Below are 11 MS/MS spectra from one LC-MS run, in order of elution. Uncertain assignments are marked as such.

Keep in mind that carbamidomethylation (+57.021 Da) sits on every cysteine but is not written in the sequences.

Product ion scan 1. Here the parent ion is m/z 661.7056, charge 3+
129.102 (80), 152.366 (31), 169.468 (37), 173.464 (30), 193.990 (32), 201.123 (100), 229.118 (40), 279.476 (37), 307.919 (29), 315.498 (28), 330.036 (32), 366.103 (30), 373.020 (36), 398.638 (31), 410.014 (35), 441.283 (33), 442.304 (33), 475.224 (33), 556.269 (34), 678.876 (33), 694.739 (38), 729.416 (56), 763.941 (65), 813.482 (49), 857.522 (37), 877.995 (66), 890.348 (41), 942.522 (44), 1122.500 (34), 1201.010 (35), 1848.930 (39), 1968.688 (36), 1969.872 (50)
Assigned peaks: [(729.416, "y6"), (857.522, "y7 +K"), (763.941, "y13(2+)"), (813.482, "y14(2+) +V"), (877.995, "y15(2+) +E"), (942.522, "y16(2+) +E"), (229.118, "b2 +VE"), (129.102, "y1-18"), (201.123, "a2")]
Likeliest peptide: VEEVAVKEEIKVEKPEK 0.90
Monoisotopic mass: 1982.0936 Da; Precursor error: +0.7 ppm; Share of listed intensity explained: 39%; Cleavages seen: 6 of 16; From protein: Neurofilament medium polypeptide (Nefm, P08553); Residues whose order the peaks leave open: A5-I10, V12-K17

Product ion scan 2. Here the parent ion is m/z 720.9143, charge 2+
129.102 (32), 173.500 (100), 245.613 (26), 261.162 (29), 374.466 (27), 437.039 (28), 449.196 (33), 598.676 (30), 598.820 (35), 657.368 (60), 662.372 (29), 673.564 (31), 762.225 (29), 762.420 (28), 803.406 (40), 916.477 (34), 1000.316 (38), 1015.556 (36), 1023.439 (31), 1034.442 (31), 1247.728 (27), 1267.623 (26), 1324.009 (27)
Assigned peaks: [(803.406, "y7"), (916.477, "y8 +L"), (1015.556, "y9 +V"), (129.102, "y1-18")]
Likeliest peptide: KPTVVLHGYEAVK 0.90
Monoisotopic mass: 1439.8136 Da; Precursor error: +0.3 ppm; Share of listed intensity explained: 18%; Cleavages seen: 3 of 12; Residues whose order the peaks leave open: K1-V4, H7-K13

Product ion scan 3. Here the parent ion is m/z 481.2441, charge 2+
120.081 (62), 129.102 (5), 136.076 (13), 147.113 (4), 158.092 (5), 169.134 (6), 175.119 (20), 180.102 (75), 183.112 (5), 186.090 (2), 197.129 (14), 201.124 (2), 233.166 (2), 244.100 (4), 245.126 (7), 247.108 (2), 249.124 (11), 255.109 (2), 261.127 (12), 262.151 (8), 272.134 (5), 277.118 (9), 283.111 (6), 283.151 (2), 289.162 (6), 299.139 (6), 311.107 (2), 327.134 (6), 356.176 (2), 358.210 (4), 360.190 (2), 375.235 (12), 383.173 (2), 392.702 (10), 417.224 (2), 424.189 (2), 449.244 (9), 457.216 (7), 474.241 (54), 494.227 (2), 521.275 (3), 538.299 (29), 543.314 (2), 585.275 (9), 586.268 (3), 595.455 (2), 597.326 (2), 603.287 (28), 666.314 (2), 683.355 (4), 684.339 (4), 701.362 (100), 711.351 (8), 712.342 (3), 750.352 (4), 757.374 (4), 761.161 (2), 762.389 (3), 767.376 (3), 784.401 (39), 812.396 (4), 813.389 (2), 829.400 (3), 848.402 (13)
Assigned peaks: [(175.119, "y1 +R"), (262.151, "y2 +S"), (375.235, "y3 +L"), (538.299, "y4 +Y"), (701.362, "y5 +Y"), (848.402, "y6 +M(ox)"), (261.127, "b2 +IM(ox)"), (424.189, "b3 +Y"), (158.092, "y1-17"), (245.126, "y2-17"), (358.210, "y3-17"), (521.275, "y4-17"), (683.355, "y5-18"), (684.339, "y5-17"), (784.401, "y6-64"), (197.129, "b2-64"), (360.190, "b3-64"), (449.244, "precursor-64(2+)"), (136.076, "imm Y")]
Likeliest peptide: IM(ox)YYLSR 0.99
Monoisotopic mass: 960.4739 Da; Precursor error: -0.3 ppm; Share of listed intensity explained: 44%; Cleavages seen: 6 of 6; From protein: Flavin-containing monooxygenase 5 (Fmo5, P97872); Residues whose order the peaks leave open: none

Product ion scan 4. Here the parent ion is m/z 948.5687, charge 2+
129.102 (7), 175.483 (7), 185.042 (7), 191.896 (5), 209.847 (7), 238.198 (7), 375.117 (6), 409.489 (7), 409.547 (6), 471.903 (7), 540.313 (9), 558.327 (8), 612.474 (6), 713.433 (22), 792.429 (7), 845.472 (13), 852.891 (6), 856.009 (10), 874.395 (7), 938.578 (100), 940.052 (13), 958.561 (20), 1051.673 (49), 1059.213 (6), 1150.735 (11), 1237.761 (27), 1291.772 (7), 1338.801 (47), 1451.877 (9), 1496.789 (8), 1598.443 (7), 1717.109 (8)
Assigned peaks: [(713.433, "y7"), (938.578, "y9 +PK"), (1051.673, "y10 +L"), (1150.735, "y11 +V"), (1237.761, "y12 +S"), (1338.801, "y13 +T"), (1451.877, "y14 +I"), (856.009, "y17(2+) +GTT"), (558.327, "b6"), (845.472, "b9 +TSV"), (958.561, "b10 +L"), (540.313, "b6-18"), (940.052, "precursor-17(2+)")]
Likeliest peptide: GKGTTITSVLPKPALVASR 0.90
Monoisotopic mass: 1895.1204 Da; Precursor error: +1.3 ppm; Share of listed intensity explained: 73%; Cleavages seen: 8 of 18; From protein: Carbamoyl-phosphate synthase [ammonia], mitochondrial (Cps1, Q8C196); Residues whose order the peaks leave open: G1-K2, G3-T5, P11-K12, P13-R19

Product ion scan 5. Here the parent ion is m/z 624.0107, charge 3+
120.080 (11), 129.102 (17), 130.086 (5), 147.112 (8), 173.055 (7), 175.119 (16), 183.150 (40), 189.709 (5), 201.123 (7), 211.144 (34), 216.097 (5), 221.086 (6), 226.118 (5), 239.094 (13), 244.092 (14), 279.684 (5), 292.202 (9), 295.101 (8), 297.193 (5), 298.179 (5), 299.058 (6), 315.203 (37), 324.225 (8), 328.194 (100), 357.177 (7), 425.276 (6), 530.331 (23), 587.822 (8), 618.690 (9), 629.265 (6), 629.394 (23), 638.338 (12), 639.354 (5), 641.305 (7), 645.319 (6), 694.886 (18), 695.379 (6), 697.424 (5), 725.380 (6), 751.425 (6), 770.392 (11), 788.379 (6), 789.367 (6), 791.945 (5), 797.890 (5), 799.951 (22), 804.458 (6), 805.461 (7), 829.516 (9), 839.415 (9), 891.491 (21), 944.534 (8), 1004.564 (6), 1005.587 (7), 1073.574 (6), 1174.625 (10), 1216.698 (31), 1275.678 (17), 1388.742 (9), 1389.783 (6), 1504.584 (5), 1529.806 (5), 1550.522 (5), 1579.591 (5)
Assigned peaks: [(147.112, "y1 +K"), (315.203, "y3 +PA"), (530.331, "y5 +SK"), (629.394, "y6 +V"), (829.516, "y8 +SI"), (944.534, "y9 +D"), (1073.574, "y10 +E"), (1174.625, "y11 +T"), (587.822, "y11(2+)"), (1275.678, "y12 +T"), (638.338, "y12(2+)"), (1388.742, "y13 +L"), (694.886, "y13(2+)"), (751.425, "y14(2+) +I"), (799.951, "y15(2+) +P"), (173.055, "b2 +GD"), (129.102, "y1-18"), (130.086, "y1-17"), (201.123, "y2-17"), (297.193, "y3-18"), (298.179, "y3-17"), (324.225, "int(PIL)"), (425.276, "int(PILT)")]
Likeliest peptide: GDVPILTTEDSIVSKPAK 0.99
Monoisotopic mass: 1869.0095 Da; Precursor error: +0.4 ppm; Share of listed intensity explained: 37%; Cleavages seen: 13 of 17; From protein: Metaxin (Mtx3, D3YTP3); Residues whose order the peaks leave open: G1-D2, S11-I12, S14-K15, P16-A17

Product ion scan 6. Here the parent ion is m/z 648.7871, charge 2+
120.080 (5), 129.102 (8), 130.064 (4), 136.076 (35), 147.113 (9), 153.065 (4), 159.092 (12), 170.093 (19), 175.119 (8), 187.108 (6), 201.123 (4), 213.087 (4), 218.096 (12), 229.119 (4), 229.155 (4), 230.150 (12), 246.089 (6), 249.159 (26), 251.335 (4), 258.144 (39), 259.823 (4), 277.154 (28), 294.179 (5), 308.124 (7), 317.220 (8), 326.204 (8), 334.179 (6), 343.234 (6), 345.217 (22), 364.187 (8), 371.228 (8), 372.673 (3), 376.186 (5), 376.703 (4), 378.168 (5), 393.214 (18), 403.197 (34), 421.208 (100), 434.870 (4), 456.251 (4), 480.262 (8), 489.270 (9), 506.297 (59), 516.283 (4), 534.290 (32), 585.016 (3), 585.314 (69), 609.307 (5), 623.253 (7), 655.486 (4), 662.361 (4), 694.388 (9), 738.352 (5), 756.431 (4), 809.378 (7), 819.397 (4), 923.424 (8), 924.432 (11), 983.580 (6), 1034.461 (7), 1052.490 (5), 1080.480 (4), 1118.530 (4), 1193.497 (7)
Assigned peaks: [(147.113, "y1 +K"), (294.179, "y2 +F"), (480.262, "y3 +W"), (609.307, "y4 +E"), (738.352, "y5 +E"), (809.378, "y6 +A"), (923.424, "y7 +N"), (246.089, "b2 +NM"), (129.102, "y1-18"), (277.154, "y2-17"), (1034.461, "y8-17"), (218.096, "a2"), (120.080, "imm F"), (159.092, "imm W")]
Likeliest peptide: NMQNAEEWFK 0.90
Monoisotopic mass: 1295.5605 Da; Precursor error: -0.6 ppm; Share of listed intensity explained: 16%; Cleavages seen: 8 of 9; From protein: Neurofilament light polypeptide (Nefl, P08551); Residues whose order the peaks leave open: N1-M2

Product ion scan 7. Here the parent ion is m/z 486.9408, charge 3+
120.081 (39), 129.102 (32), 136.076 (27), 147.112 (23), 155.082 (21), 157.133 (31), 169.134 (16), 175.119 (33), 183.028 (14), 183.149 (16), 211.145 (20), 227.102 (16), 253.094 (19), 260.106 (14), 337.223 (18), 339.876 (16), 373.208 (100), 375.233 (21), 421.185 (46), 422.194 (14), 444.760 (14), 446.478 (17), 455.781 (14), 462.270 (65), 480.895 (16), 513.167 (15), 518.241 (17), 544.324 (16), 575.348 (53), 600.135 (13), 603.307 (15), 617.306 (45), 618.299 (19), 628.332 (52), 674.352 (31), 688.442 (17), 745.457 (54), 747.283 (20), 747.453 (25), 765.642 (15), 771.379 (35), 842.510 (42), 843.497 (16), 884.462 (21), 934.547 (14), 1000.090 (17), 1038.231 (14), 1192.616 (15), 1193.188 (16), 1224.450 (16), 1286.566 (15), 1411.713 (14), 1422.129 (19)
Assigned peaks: [(175.119, "y1 +R"), (375.233, "y3 +LS"), (462.270, "y4 +S"), (575.348, "y5 +L"), (688.442, "y6 +L"), (745.457, "y7 +G"), (842.510, "y8 +P"), (253.094, "b2 +DH"), (421.185, "b4 +PA"), (518.241, "b5 +P"), (617.306, "b6 +V"), (771.379, "b8 +PG"), (884.462, "b9 +L")]
Likeliest peptide: DHPAPVPGLLSLSR 0.99
Monoisotopic mass: 1457.7991 Da; Precursor error: +1.0 ppm; Share of listed intensity explained: 35%; Cleavages seen: 10 of 13; From protein: Superkiller complex protein 2 (Skic2, Q6NZR5); Residues whose order the peaks leave open: D1-H2, P3-A4, L12-S13

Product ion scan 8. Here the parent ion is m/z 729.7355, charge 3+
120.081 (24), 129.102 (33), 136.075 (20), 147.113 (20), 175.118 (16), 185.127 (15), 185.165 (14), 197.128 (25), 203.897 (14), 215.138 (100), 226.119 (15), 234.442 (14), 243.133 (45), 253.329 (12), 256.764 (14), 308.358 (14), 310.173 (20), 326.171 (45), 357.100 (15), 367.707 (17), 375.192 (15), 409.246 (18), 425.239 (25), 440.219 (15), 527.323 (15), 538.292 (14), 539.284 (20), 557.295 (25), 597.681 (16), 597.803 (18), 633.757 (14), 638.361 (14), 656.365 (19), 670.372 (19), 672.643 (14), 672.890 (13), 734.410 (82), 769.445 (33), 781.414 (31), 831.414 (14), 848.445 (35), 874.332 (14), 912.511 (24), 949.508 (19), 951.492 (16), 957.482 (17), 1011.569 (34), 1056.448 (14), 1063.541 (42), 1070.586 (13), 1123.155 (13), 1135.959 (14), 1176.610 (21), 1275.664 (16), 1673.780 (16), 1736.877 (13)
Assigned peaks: [(147.113, "y1 +K"), (310.173, "y2 +Y"), (409.246, "y3 +V"), (538.292, "y4 +E"), (734.410, "y6 +PV"), (367.707, "y6(2+)"), (848.445, "y7 +N"), (949.508, "y8 +T"), (1063.541, "y9 +N"), (1176.610, "y10 +I"), (638.361, "y11(2+) +V"), (243.133, "b2 +EI"), (912.511, "b8"), (1011.569, "b9 +V"), (670.372, "b12(2+) +INT"), (129.102, "y1-18"), (831.414, "y7-17"), (781.414, "b7-18"), (215.138, "a2"), (185.127, "int(AL)"), (197.128, "int(PV)"), (326.171, "int(PVE)"), (425.239, "int(PVEV)"), (136.075, "imm Y")]
Likeliest peptide: EIIEDKALVINTNPVEVYK 0.99
Monoisotopic mass: 2186.1835 Da; Precursor error: +0.6 ppm; Share of listed intensity explained: 59%; Cleavages seen: 11 of 18; From protein: Ras GTPase-activating-like protein IQGAP2 (Iqgap2, Q3UQ44); Residues whose order the peaks leave open: E1-I2, I3-L8, P14-V15

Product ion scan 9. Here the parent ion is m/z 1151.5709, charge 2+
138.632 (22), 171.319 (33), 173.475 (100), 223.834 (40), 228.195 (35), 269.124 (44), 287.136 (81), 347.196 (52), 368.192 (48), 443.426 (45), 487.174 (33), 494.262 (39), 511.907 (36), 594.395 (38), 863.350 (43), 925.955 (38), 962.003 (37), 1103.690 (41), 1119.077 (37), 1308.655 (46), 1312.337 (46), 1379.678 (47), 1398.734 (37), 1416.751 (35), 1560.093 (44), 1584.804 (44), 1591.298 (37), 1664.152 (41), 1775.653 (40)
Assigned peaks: [(347.196, "y3 +AEK"), (494.262, "y4 +F"), (1308.655, "y11"), (1379.678, "y12 +A"), (287.136, "b3 +ANT"), (269.124, "b3-18"), (368.192, "b4-18")]
Likeliest peptide: ANTVYGLGFASEQQLTQFAEK 0.90
Monoisotopic mass: 2301.1277 Da; Precursor error: -0.2 ppm; Share of listed intensity explained: 28%; Cleavages seen: 5 of 20; From protein: Homer protein homolog 3 (Homer3, Q99JP6); Residues whose order the peaks leave open: A1-T3, V4-F9, S11-Q17, A19-K21

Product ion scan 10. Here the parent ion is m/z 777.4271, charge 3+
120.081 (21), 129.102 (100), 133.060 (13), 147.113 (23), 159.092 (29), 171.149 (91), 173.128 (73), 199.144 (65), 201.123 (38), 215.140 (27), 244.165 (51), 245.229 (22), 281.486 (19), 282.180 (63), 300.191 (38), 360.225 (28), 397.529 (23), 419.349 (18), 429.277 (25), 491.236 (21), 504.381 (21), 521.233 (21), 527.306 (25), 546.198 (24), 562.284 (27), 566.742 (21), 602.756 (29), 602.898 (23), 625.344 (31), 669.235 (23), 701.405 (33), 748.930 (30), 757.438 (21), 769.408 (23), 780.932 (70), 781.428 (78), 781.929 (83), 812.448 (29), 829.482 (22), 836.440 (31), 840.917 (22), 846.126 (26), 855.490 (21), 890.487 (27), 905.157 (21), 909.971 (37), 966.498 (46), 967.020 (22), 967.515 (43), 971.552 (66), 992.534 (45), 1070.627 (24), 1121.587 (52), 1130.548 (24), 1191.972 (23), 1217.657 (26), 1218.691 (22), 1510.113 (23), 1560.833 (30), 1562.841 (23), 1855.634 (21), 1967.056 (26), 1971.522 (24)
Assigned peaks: [(147.113, "y1 +K"), (244.165, "y2 +P"), (429.277, "y4 +GK"), (971.552, "y9"), (1070.627, "y10 +V"), (1217.657, "y11 +M(ox)"), (1560.833, "y14 +PFV"), (780.932, "y14(2+)"), (909.971, "y16(2+) +EE"), (966.498, "y17(2+) +L"), (199.144, "b2 +VV"), (300.191, "b3 +T"), (129.102, "y1-18"), (527.306, "y10-17(2+)"), (748.930, "y14-64(2+)"), (836.440, "y15-18(2+)"), (282.180, "b3-18"), (171.149, "a2"), (491.236, "int(PFVM(ox))"), (120.081, "imm F"), (781.428, "y14(2+) M+1"), (781.929, "y14(2+) M+2")]
Likeliest peptide: VVTVLEEPFVM(ox)VSENVLGKPK 0.99
Monoisotopic mass: 2329.2603 Da; Precursor error: -0.4 ppm; Share of listed intensity explained: 49%; Cleavages seen: 11 of 20; From protein: Glutamate receptor ionotropic, delta-2 (Grid2, Q61625); Residues whose order the peaks leave open: P8-V10, S13-L17, G18-K19

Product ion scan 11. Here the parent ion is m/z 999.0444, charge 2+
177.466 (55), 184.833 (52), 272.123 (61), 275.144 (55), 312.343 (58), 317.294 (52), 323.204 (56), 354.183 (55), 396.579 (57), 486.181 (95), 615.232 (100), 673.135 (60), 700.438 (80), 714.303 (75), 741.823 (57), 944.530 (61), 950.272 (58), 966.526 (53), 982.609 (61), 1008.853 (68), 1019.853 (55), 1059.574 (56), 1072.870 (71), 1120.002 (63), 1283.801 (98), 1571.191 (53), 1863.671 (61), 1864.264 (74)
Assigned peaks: [(944.530, "y8"), (1283.801, "y11 +LII"), (486.181, "b5"), (615.232, "b6 +E"), (714.303, "b7 +V")]
Likeliest peptide: (pyro)-QTTGDEVLIIQDKLEAIK 0.60

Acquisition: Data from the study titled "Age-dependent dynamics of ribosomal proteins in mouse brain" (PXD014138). Sample organism: Mus musculus. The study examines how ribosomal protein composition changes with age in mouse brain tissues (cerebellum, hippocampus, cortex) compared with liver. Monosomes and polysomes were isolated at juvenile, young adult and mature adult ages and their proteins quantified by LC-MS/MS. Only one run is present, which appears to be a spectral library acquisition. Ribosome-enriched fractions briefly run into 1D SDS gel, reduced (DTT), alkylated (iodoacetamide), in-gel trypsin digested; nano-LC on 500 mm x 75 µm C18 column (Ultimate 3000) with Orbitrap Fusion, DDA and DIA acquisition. Digestion enzyme: trypsin. The peptides were measured on Orbitrap Fusion.